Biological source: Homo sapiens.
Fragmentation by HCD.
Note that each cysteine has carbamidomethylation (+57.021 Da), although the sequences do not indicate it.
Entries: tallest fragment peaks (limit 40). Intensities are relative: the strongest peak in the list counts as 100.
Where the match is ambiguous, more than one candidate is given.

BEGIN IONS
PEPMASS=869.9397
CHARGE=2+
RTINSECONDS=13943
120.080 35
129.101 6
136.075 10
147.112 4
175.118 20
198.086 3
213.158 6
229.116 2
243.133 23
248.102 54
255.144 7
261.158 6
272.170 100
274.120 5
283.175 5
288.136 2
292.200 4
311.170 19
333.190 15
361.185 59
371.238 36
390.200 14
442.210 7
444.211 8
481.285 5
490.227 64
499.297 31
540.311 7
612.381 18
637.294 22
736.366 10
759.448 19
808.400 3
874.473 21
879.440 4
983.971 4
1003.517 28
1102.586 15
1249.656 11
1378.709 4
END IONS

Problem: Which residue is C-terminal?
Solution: Arginine [R].

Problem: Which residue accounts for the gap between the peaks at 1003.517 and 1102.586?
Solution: Delta = 99.069; match: valine (V) (residue mass 99.068).

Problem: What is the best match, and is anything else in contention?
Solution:
#1 (+43.01)-GFLEFVEDFIQVPR [confident]

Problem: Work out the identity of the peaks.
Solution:
* 120.080 = imm. F
* 175.118 = y1
* 229.116 = int(VE)
* 243.133 = int(LE)
* 248.102 = b2
* 255.144 = y2-17
* 261.158 = int(FL)
* 272.170 = y2
* 333.190 = a3
* 361.185 = b3
* 371.238 = y3
* 390.200 = int(FLE)
* 481.285 = y4-18
* 490.227 = b4
* 499.297 = y4
* 612.381 = y5
* 637.294 = b5
* 736.366 = b6
* 759.448 = y6
* 874.473 = y7
* 1003.517 = y8
* 1102.586 = y9
* 1249.656 = y10

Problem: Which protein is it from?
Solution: RNA-binding protein FXR1 (FXR1, P51114), residues 277 to 290.

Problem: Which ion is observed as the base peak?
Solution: That peak, m/z 272.170, is y2: the last 2 residues (PR), charge 1+.

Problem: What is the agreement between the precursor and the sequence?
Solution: Error in ppm: -4.5 (calculated m/z 869.9436).

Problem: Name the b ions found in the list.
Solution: b2, b3, b4, b5 and b6.